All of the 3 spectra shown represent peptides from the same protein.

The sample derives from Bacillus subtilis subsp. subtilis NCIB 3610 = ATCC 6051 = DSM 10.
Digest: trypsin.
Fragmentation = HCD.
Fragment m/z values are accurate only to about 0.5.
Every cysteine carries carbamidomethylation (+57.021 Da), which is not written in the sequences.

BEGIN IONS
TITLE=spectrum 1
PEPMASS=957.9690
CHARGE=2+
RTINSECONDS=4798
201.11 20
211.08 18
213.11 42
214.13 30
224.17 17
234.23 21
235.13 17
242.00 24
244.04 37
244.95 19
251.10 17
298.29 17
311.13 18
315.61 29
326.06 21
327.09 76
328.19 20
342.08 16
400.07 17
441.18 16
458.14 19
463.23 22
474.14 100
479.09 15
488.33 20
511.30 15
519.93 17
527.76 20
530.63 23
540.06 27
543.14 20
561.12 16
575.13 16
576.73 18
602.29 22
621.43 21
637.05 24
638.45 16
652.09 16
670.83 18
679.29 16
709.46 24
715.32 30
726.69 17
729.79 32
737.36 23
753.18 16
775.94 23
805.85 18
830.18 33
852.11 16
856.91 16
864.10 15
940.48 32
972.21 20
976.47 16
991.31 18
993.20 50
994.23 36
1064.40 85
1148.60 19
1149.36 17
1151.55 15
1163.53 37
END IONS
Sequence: (+42.01)-AVNFYDVAYDLENALR 99%
Matched peaks: y5 (602.29); y6 (715.32); y7 (830.18); y8 (993.20); y9 (1064.40); y10 (1163.53); y14^2 (852.11); b2 (213.11); b3 (327.09); b4 (474.14); b5 (637.05); y3-17 (342.08); y8 isotope (994.23)

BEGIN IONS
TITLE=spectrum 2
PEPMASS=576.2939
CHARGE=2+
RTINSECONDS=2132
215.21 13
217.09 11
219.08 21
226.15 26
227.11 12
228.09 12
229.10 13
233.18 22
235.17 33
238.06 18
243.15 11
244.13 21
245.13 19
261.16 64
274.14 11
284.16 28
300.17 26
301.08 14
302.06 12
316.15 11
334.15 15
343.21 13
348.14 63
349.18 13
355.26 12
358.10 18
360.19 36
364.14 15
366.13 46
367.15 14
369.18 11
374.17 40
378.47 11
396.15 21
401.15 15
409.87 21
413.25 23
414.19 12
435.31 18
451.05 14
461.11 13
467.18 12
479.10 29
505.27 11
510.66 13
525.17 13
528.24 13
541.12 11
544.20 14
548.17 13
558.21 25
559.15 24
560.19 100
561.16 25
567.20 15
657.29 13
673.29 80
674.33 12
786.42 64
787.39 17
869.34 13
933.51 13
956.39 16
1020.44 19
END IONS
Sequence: MSM(+15.99)LIGELNK 98%
Matched peaks: y2 (261.16); y3 (374.17); y5 (560.19); y6 (673.29); y7 (786.42); y8 (933.51); y8^2 (467.18); y9 (1020.44); b2 (219.08); b3 (366.13); b4 (479.10); b3-18 (348.14); b4-18 (461.11); a4 (451.05); precursor-18^2 (567.20); b3 isotope (367.15); y5 isotope (561.16); y6 isotope (674.33); y7 isotope (787.39)

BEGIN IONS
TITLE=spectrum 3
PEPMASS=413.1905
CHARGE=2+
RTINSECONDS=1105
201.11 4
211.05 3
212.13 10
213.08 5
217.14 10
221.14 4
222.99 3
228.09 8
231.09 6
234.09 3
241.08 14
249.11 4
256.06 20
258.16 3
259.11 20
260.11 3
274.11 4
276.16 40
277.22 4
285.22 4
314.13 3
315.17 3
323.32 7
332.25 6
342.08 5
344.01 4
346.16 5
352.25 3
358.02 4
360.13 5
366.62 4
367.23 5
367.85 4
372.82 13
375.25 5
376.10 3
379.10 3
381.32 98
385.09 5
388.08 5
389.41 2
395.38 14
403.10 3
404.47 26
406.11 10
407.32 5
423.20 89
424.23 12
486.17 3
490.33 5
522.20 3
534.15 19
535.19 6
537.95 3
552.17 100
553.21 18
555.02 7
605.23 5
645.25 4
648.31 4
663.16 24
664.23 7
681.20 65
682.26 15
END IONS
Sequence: GSEEFTR 99%
Matched peaks: y2 (276.16); y3 (423.20); y4 (552.17); y5 (681.20); b3 (274.11); b4 (403.10); y2-17 (259.11); y3-17 (406.11); y4-18 (534.15); y5-18 (663.16); b3-18 (256.06); precursor-18^2 (404.47); y3 isotope (424.23); y4 isotope (553.21); y5 isotope (682.26)

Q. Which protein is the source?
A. UPF0342 protein YheA (yheA, O07542).

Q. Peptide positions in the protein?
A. AVNFYDVAYDLENALR (2-17), GSEEFTR (18-24), MSMLIGELNK (93-102).

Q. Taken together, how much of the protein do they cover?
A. They account for 33 of the protein's 117 residues (28%).